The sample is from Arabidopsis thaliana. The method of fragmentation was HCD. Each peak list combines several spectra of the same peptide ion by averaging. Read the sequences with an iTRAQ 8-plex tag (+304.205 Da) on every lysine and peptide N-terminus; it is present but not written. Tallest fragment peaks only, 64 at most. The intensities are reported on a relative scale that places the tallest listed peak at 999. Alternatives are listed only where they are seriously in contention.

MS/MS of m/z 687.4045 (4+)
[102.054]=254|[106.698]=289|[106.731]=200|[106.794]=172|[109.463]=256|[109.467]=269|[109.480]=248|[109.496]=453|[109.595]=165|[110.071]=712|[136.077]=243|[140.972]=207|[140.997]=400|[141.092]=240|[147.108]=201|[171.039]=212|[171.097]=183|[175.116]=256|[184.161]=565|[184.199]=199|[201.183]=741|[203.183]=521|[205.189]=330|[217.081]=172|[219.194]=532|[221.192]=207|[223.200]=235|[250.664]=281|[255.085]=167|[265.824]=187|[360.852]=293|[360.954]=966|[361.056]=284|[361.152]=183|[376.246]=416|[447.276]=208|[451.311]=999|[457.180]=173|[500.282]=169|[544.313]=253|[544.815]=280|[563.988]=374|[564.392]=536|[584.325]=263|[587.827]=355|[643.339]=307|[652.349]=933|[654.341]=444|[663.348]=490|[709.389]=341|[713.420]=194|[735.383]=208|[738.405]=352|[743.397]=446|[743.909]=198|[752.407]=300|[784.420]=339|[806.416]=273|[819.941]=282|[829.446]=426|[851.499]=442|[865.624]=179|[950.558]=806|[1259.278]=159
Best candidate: AAYQLVHSEISPGLLEAVIK (99%)
Mods: only the fixed ones | Monoisotopic mass: 2745.5890 Da | Bond coverage: 12 of 19 | Source protein: Pre-mRNA-processing factor 39-1 (PRP39-1, Q93ZR3) | Location: 451-470
Peaks accounted for:
102.05: imm E
110.07: imm H
136.08: imm Y
376.25: b1
447.28: b2
451.31: y1
544.31: b7²⁺
544.82: b7²⁺ M+1
564.39: y2
587.83: b8²⁺
643.34: b9-H2O²⁺
652.35: b9²⁺
738.41: b4
743.40: b11-H2O²⁺
743.91: b11-H2O²⁺ M+1
752.41: b11²⁺
829.45: b13²⁺
851.50: b5
950.56: b6